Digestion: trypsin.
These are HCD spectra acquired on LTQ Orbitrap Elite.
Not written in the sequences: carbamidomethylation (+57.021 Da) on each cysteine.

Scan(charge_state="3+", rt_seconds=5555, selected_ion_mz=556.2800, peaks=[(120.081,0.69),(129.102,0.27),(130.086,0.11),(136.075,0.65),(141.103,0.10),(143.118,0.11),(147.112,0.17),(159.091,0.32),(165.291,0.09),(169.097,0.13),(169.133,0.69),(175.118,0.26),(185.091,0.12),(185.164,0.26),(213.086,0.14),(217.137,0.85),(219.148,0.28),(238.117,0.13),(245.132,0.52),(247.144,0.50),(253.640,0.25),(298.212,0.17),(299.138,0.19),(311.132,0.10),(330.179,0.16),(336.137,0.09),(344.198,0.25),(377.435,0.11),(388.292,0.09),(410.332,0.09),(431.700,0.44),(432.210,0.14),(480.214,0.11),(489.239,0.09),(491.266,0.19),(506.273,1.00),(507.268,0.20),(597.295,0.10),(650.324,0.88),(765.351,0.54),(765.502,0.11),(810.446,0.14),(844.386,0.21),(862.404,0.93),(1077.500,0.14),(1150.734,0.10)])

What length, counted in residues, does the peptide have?
Length: 15 residues.

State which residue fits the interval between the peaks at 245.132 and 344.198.
They sit 99.066 apart, and that matches valine (V) (residue mass 99.068).

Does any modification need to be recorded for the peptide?
No, none to report.

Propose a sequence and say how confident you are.
LMVFVTNPDGSPAYR (prob. 0.99)

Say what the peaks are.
{"120.081": "immonium F", "136.075": "immonium Y", "141.103": "internal-PA-CO", "169.097": "internal-PA", "175.118": "y1", "185.091": "internal-SP", "213.086": "internal-PD", "217.137": "a2", "219.148": "internal-VF-CO", "245.132": "b2", "247.144": "internal-VF", "253.640": "y4²⁺", "344.198": "b3", "431.700": "y8²⁺", "480.214": "y9-NH3²⁺", "489.239": "y4-NH3", "491.266": "b4", "506.273": "y4", "650.324": "y6", "765.351": "y7", "844.386": "y8-H2O", "862.404": "y8", "1077.500": "y10"}

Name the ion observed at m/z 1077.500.
It is y10 at m/z 1077.500: the last 10 residues (TNPDGSPAYR), charge 1+.